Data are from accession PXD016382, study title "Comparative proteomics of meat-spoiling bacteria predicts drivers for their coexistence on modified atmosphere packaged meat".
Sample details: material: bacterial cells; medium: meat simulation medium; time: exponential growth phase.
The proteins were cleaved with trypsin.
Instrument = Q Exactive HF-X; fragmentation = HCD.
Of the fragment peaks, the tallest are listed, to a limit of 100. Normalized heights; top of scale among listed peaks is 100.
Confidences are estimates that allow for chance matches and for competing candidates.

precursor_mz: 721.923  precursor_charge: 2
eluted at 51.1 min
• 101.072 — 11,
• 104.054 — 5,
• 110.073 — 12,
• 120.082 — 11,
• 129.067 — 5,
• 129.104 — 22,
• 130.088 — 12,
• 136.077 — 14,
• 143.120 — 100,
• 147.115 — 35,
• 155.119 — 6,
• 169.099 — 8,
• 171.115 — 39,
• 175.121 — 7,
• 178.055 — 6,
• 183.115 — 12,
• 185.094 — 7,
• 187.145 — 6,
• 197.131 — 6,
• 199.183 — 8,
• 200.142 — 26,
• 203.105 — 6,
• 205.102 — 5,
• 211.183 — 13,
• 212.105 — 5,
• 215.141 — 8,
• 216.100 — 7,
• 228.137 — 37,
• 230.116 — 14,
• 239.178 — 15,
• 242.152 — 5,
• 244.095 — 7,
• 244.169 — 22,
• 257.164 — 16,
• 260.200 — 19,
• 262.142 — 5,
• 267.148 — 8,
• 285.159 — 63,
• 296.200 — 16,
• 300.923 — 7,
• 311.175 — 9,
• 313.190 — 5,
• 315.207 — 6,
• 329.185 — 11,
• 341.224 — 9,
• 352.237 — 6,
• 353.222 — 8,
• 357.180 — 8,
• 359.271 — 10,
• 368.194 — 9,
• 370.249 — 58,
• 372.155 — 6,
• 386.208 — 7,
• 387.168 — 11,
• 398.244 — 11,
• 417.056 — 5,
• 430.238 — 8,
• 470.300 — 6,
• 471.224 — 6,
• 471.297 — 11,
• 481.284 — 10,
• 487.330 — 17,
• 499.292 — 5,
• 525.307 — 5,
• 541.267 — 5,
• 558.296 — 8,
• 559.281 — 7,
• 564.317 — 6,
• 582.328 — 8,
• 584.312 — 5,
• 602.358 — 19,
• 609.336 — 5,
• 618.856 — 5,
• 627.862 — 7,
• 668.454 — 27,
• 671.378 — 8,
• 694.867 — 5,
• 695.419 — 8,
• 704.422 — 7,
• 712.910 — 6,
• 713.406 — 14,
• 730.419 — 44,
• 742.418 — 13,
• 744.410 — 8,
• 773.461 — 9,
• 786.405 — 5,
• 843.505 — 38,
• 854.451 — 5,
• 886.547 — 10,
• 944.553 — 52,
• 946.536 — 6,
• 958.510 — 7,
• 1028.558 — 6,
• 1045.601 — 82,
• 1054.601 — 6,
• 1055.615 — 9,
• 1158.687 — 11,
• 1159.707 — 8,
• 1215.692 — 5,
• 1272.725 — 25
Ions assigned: immonium Q at 101.072, y1-H2O at 129.104, y1-NH3 at 130.088, a2 at 143.120, y1 at 147.115, b2 at 171.115, int. TT-H2O at 185.094, int. LT-CO at 187.145, int. LT-H2O at 197.131, a3 at 200.142, int. TT at 203.105, int. LT at 215.141, int. QD-CO at 216.100, b3 at 228.137, int. IQ at 242.152, int. QD at 244.095, a4 at 257.164, y2 at 260.200, b4-H2O at 267.148, b4 at 285.159, int. GGLT at 329.185, int. QVI at 341.224, int. IQD at 357.180, y3 at 359.271, a5 at 370.249, int. QDQ at 372.155, b5 at 398.244, y4-NH3 at 470.300, int. QDQV at 471.224, a6 at 471.297, b6-H2O at 481.284, y4 at 487.330, b6 at 499.292, b7-H2O at 582.328, y5 at 602.358, y12-H2O++ at 627.862, b8-H2O at 695.419, precursor-NH3++ at 713.406, y6 at 730.419, y7 at 843.505, y8 at 944.553, y9 at 1045.601, y10 at 1158.687, y12 at 1272.725
Match: GIGGLTTIQDQVIK
Chance of being right: 99%
Molecular formula: C63H111N17O21
Intensity explained: 66%
Cleavages seen: 12 of 13
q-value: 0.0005
Order not fixed by the main ion series: G1-I2